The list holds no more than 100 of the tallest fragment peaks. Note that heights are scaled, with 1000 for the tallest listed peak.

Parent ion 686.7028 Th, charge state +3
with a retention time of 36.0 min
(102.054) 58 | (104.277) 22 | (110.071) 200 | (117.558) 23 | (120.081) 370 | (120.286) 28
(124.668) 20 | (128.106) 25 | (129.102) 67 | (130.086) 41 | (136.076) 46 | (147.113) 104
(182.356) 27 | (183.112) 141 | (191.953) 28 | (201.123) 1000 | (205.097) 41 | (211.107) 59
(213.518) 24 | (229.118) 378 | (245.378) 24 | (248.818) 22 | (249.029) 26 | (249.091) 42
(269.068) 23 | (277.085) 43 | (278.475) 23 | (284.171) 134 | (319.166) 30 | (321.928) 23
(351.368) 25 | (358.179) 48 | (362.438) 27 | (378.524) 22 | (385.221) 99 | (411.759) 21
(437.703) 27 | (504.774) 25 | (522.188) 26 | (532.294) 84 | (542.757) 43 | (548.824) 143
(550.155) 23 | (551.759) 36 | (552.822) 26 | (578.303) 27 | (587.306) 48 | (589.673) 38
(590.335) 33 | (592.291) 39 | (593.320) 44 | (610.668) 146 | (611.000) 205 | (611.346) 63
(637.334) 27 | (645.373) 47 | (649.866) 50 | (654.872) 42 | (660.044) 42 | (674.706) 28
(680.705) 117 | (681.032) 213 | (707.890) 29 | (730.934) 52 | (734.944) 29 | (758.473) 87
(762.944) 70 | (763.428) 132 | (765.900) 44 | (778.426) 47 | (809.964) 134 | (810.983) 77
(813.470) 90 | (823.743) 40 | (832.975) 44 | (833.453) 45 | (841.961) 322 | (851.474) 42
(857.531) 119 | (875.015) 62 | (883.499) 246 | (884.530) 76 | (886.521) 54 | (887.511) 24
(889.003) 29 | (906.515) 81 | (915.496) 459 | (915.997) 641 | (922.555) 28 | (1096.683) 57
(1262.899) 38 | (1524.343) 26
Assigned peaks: 201.12: a2; 916.00: y16++ 13C; 915.50: y16++; 229.12: b2; 120.08: Imm-F; 841.96: y15++; 883.50: y16-CH4SO++; 681.03: precursor-NH3+++; 611.00: y16+++ 13C; 110.07: Imm-H; 610.67: y16+++; 284.17: y2; 809.96: y15-CH4SO++; 857.53: y7; 680.71: precursor-H2O+++; 147.11: y1; 385.22: y3; 532.29: y4; 129.10: y1-H2O; 211.11: b2-H2O; 102.05: a1; 358.18: b3-H2O; 645.37: y5; 833.45: y15-NH3++; 542.76: b10-H2O++; 130.09: y1-NH3; 205.10: internal FG; 592.29: b11-H2O++; 551.76: b10++
Candidate: EVFGTGAM[+15.9949]RHVVILFTHK (prob. 99%)
PTMs: oxidation on M8
Formula: C94H148N26O24S
Calculated monoisotopic mass: 2057.0881 Da
Backbone bonds with an ion: 9 of 17
Protein match: GTPase IMAP family member 5 (GIMAP5, Q96F15)
Protein positions: 136-153
Protein's organism: Homo sapiens
Neutral mass: 2057.087 Da
Stretches of unproven order: E1-V2, G4-H10, V12-I13

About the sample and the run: Sample organism: Homo sapiens. enzyme=trypsin. Fragment ions were generated by HCD.